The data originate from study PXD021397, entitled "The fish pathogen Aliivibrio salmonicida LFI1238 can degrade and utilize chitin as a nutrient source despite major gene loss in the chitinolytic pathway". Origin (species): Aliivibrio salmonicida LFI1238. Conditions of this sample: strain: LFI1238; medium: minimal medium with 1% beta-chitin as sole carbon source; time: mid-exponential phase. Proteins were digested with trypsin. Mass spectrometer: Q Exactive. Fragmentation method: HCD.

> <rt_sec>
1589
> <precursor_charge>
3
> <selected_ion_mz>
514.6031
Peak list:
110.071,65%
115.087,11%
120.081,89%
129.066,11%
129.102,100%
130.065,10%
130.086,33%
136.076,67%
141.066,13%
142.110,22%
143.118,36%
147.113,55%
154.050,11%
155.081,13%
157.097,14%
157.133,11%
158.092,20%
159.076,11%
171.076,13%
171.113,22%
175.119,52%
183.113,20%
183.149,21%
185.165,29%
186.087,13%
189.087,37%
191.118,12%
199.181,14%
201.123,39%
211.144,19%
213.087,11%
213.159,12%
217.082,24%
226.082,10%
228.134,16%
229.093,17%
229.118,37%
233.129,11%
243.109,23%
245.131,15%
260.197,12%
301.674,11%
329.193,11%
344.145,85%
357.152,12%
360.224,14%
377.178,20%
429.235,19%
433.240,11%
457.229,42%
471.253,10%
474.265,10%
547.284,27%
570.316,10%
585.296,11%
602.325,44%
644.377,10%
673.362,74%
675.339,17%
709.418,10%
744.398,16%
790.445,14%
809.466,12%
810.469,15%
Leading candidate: IDDLLNNAANQNVK (prob. 99%)
Mods: none; Elemental formula: C64H108N20O24; Monoisotopic mass: 1540.7845 Da; Error: +1.9 ppm; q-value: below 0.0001; Taxon: Aliivibrio salmonicida; Neutral mass: 1540.787 Da
Explained peaks:
- y1 +K, 147.113
- y3 +NV, 360.224
- y5 +NQ, 602.325
- y6 +A, 673.362
- y7 +A, 744.398
- b2 +ID, 229.118
- b3 +D, 344.145
- b4 +L, 457.229
- b5 +L, 570.316
- y1-H2O, 129.102
- y1-NH3, 130.086
- y4-NH3, 471.253
- y5-NH3, 585.296
- a2, 201.123
- a4, 429.235
- NQN internal, 357.152